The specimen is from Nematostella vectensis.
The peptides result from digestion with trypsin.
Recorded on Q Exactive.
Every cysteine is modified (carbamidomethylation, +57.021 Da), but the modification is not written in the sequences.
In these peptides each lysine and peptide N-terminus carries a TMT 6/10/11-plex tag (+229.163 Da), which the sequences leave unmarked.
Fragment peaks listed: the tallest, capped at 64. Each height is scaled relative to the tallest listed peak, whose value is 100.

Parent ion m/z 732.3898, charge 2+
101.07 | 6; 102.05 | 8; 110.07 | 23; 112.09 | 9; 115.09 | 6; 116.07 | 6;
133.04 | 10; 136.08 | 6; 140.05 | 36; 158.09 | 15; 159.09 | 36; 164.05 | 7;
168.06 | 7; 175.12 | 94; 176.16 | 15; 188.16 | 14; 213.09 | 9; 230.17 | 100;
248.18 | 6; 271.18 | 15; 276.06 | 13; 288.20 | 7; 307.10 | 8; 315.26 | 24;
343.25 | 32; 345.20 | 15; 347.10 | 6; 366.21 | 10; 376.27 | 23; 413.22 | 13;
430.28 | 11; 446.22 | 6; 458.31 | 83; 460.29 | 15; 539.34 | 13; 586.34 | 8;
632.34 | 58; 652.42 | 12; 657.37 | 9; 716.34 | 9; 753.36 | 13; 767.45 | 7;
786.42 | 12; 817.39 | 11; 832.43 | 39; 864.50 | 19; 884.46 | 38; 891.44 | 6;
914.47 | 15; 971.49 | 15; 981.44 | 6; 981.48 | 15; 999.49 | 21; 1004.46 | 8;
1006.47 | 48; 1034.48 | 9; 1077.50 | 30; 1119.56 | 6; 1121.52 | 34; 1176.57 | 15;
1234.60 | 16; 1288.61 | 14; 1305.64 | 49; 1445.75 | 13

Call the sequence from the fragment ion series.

Precursor record: m/z 732.3898 | charge 2+ | neutral mass 1462.765 Da.

Stepping through the y ions from the C-terminus, beginning from water plus a proton (19.018):
y1 175.12: +156.10 = R
y2 288.20: +113.08 = L/I
y4 458.31: +170.11 = a gap (could be A + V, or G + L/I, in either order)
y(n) 832.43: +374.12 = a gap of unknown composition
y(n) 1034.48: +202.05 = a gap (could be D + S, in either order)
y(n) 1121.52: +87.04 = S
Difference between MH+ and the last y ion: 342.25 = L/I with the terminal +229.16

The b ions, taken from the N-terminus, build up from a proton (1.007):
b1 343.25: +342.24 = L/I with the terminal +229.16
b2 430.28: +87.03 = S
b4 632.34: +202.06 = a gap (could be A + M, or D + S, in either order)
b6 891.44: +259.10 = a gap (could be C(+57.02) + V, or M + Q, in either order)
b7 1006.47: +115.03 = D
b8 1077.50: +71.03 = A
b9 1176.57: +99.07 = V
Whole peptide (MH+, less water) minus the last b ion: 269.19 = a gap (could be L/I + R, in either order)

Sequence with mass gaps: LS<202.06><259.10>DAVLR. L = Leu or Ile.

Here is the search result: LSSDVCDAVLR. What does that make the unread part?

- SD: calculated 202.059, observed 202.06
- VC[Carbamidomethyl]: calculated 259.099, observed 259.10
Whole peptide: calculated 1462.765 Da, measured 1462.765.

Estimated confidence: firm
Peak assignments: 112.09 is immonium R-NH3; 133.04 is immonium C(cam); 158.09 is y1-NH3+; 175.12 is y1+; 230.17 is tag ion; 271.18 is y2-NH3+; 276.06 is int. CD; 288.20 is y2+; 315.26 is a1+; 343.25 is b1+; 347.10 is int. CDA; 430.28 is b2+; 458.31 is y4+; 632.34 is b4+; 716.34 is y6-NH3+; 832.43 is y7+; 891.44 is b6+; 1006.47 is b7+; 1034.48 is y9+; 1077.50 is b8+; 1121.52 is y10+; 1176.57 is b9+